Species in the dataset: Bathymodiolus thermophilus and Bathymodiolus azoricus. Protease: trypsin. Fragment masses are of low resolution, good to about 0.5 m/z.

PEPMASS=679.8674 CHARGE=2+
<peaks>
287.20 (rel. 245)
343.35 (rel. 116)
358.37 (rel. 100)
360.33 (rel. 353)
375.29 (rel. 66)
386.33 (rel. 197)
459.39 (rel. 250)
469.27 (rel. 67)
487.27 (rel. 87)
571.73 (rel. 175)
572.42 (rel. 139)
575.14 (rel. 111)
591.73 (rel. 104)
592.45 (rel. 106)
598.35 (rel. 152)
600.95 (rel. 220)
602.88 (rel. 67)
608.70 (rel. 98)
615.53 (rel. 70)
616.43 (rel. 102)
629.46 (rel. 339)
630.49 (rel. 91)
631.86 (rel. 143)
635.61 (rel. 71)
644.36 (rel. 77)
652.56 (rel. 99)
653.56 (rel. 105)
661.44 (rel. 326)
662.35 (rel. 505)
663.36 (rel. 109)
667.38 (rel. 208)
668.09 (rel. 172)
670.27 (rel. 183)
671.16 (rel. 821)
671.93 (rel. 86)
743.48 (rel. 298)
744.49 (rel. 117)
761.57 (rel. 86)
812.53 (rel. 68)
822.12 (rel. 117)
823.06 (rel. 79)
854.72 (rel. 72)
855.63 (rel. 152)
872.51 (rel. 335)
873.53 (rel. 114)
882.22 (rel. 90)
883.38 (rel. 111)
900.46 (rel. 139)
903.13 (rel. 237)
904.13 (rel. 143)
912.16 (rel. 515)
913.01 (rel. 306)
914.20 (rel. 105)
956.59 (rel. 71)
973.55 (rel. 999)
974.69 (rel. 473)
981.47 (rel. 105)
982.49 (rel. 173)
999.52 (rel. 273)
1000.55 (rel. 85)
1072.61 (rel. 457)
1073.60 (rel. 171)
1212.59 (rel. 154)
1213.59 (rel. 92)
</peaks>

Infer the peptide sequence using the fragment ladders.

Given a precursor m/z of 679.8674 and a charge of 2+, the neutral mass equals 1357.720 Da.

Start at 19.018 (water plus a proton) and follow the y series from the C-terminus:
y? 360.33: +341.31 = unidentified residues
y? 459.39: +99.06 = V
y? 572.42: +113.03 = L/I
y? 629.46: +57.04 = G
y? 743.48: +114.02 = N
y? 872.51: +129.03 = E
y? 973.55: +101.04 = T
y? 1072.61: +99.06 = V
From the final y ion to the whole peptide (MH+): 286.12 = unidentified residues

Here is the b series, read from the N-terminus and starting from a proton (1.007):
b? 287.20: +286.19 = unidentified residues
b? 386.33: +99.13 = V
b? 487.27: +100.94 = T
b? 616.43: +129.16 = E
b? 900.46: +284.03 = a mass that would fit F + H, or H + M(+15.99), or K/Q + R
b? 999.52: +99.06 = V
b? 1212.59: +213.07 = a mass that would fit G + R, or N + V
Taking water and the last b ion from MH+ leaves 128.13 = K/Q

These singly charged ions give only part of the sequence: <gap 286.19>VTENGLV<gap 213.07>(K/Q). Each L may be isoleucine.

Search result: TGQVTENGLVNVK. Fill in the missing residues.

- TGQ: calculated 286.128, observed 286.19
- NV: calculated 213.111, observed 213.07
Total: 1357.720 Da calculated, 1357.720 Da from the precursor.

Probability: 99%
Interpreted peaks: 973.55 [y9]; 671.16 [prec-H2O++]; 974.69 [y9 isotope]; 1072.61 [y10]; 360.33 [y3]; 629.46 [y6]; 872.51 [y8]; 743.48 [y7]; 999.52 [b10]; 459.39 [y4]; 287.20 [b3]; 600.95 [y11++]; 386.33 [b4]; 982.49 [b10-NH3]; 1073.60 [y10 isotope]; 1212.59 [b12]; 598.35 [b6-H2O]; 900.46 [b9]; 572.42 [y5]; 744.49 [y7 isotope]; 873.53 [y8 isotope]; 883.38 [b9-NH3]; 981.47 [b10-H2O]; 616.43 [b6]; 1213.59 [b12 isotope]; 630.49 [y6 isotope]; 487.27 [b5]; 1000.55 [b10 isotope]; 956.59 [y9-NH3]; 469.27 [b5-H2O]